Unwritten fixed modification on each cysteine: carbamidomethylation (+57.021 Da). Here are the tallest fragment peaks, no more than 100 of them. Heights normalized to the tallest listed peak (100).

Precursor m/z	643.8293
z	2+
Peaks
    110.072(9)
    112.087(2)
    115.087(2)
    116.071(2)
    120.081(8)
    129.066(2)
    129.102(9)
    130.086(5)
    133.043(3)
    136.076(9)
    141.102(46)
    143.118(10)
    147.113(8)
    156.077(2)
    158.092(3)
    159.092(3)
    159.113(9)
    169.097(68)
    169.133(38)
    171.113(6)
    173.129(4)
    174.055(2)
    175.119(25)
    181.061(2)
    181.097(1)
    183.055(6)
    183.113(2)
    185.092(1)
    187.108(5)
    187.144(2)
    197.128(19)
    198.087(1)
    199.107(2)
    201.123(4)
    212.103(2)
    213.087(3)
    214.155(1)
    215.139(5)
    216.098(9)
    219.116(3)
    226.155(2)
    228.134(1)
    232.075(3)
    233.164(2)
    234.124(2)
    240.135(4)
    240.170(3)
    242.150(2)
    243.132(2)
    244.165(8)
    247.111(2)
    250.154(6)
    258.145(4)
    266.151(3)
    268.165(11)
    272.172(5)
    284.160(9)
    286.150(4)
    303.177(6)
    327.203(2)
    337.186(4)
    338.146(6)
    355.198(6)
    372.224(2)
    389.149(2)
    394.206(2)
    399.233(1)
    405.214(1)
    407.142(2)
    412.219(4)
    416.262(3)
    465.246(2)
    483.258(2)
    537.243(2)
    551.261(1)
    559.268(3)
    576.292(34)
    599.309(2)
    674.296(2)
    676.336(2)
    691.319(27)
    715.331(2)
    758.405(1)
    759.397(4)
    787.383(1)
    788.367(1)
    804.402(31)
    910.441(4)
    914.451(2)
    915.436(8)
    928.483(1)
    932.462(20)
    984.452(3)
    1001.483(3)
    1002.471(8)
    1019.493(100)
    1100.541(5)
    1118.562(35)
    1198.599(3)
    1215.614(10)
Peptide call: APVSQLDCLQR
Assignment confidence: 99%
Other candidates: -
Chemical formula: C53H91N17O18S; Calculated monoisotopic mass: 1285.6449 Da; Share of listed intensity explained: 76%
Assigned peaks: 175.12 (y1) | 303.18 (y2) | 416.26 (y3) | 576.29 (y4) | 691.32 (y5) | 804.40 (y6) | 932.46 (y7) | 1019.49 (y8) | 1118.56 (y9) | 1215.61 (y10) | 169.10 (b2) | 268.17 (b3) | 355.20 (b4) | 483.26 (b5) | 158.09 (y1-17) | 286.15 (y2-17) | 399.23 (y3-17) | 559.27 (y4-17) | 674.30 (y5-17) | 787.38 (y6-17) | 914.45 (y7-18) | 915.44 (y7-17) | 1001.48 (y8-18) | 1002.47 (y8-17) | 1198.60 (y10-17) | 599.31 (y10-18^2) | 250.15 (b3-18) | 337.19 (b4-18) | 465.25 (b5-18) | 141.10 (a2) | 240.17 (a3) | 327.20 (a4) | 159.11 (int(VS-28)) | 169.13 (int(PV-28)) | 187.11 (int(VS)) | 197.13 (int(PV)) | 198.09 (int(SQ-18)) | 214.16 (int(QL-28)) | 216.10 (int(SQ)) | 242.15 (int(QL)) | 266.15 (int(PVS-18)) | 284.16 (int(PVS)) | 389.15 (int(LDC)) | 412.22 (int(PVSQ)) | 112.09 (R-17 immonium) | 133.04 (C(cam) immonium)

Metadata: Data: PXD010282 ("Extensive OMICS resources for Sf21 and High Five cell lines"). Organisms in this study: Spodoptera frugiperda and Trichoplusia ni. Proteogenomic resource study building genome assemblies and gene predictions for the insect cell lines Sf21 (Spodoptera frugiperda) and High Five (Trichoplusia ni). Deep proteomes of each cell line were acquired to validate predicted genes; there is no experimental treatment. Conditions of this sample: strain: Sf21; material: cells; extract: tryptic peptides, high pH reversed-phase prefractionated; method: MaxQuant Andromeda peak list, HCD FTMS. Peptides were generated by digestion with trypsin. Note that fragments of known charge are reported as if singly charged.